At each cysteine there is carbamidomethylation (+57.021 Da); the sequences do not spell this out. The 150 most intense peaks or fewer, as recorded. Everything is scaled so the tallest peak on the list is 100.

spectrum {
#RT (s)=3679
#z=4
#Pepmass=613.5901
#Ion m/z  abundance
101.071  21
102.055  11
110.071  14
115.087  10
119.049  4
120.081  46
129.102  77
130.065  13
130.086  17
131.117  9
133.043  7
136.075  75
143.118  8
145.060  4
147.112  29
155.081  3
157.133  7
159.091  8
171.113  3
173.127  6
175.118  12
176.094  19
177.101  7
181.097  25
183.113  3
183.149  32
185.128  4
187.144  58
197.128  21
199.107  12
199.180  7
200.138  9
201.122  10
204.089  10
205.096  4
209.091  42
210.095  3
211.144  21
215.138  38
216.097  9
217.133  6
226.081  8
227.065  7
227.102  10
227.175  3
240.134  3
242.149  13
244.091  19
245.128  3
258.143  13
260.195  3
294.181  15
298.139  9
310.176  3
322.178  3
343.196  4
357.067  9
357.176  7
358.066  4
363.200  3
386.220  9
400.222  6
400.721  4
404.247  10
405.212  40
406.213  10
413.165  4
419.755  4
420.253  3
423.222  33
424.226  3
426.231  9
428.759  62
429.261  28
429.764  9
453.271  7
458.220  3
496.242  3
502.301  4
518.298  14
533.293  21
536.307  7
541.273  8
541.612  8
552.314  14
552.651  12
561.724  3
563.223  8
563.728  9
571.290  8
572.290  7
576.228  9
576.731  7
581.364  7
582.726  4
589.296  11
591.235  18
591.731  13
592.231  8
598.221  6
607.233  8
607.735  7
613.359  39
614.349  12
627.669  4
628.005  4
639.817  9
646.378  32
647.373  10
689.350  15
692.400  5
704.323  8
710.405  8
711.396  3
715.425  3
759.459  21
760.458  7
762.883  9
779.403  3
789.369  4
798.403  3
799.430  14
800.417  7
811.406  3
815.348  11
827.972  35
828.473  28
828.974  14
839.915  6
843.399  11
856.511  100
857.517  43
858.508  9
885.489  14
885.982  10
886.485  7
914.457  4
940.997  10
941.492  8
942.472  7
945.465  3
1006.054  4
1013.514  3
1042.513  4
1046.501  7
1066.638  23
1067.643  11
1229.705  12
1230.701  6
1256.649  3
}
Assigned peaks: 101.071 (immonium Q); 102.055 (a1); 129.102 (y1-18); 130.086 (y1-17); 136.075 (immonium Y); 147.112 (y1); 199.107 (a2); 209.091 (b2-18); 210.095 (b2-18 iso1); 227.102 (b2); 258.143 (y2-18); 298.139 (int(PEA)); 322.178 (b3-18); 343.196 (int(TLQ)); 357.176 (int(LQD)); 363.200 (int(AKY)); 404.247 (y3); 413.165 (int(DPEA)); 419.755 (y7-18^2+); 420.253 (y7-18^2+ iso1); 423.222 (b4-18); 424.226 (b4-18 iso1); 426.231 (int(PEAK)); 428.759 (y7^2+); 429.261 (y7^2+ iso1); 429.764 (y7^2+ iso2); 453.271 (y11^3+); 458.220 (int(TLQD)); 502.301 (int(KYPL)); 533.293 (y4); 536.307 (b5-18); 552.314 (y14^3+); 552.651 (y14^3+ iso1); 581.364 (int(PLIEK)); 589.296 (int(PEAKY)); 646.378 (y5); 710.405 (int(PLIEKE)); 759.459 (y6); 760.458 (y6 iso1); 779.403 (b7-18); 798.403 (b14^2+); 827.972 (y14^2+); 828.473 (y14^2+ iso1); 828.974 (y14^2+ iso2); 856.511 (y7); 857.517 (y7 iso1); 885.489 (y15^2+); 940.997 (y16-17^2+); 941.492 (y16-17^2+ iso1); 1006.054 (y17^2+); 1066.638 (y9); 1067.643 (y9 iso1); 1229.705 (y10); 1230.701 (y10 iso1)
Assignment: EPITLQDPEAKYPLPLIEKEK
How sure: 99%
PTMs: none | Mass error: +0.2 ppm | Backbone bonds with an ion: 13 of 20 | Species: Homo sapiens | Precursor neutral mass: 2450.331 Da | Order taken from the database: E1-P2, I3-T4, L5-Q6, P8-A10, P13-L14, K19-E20

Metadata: Taxonomy: Homo sapiens. Proteolytic enzyme: trypsin. Note that fragmentation was by HCD.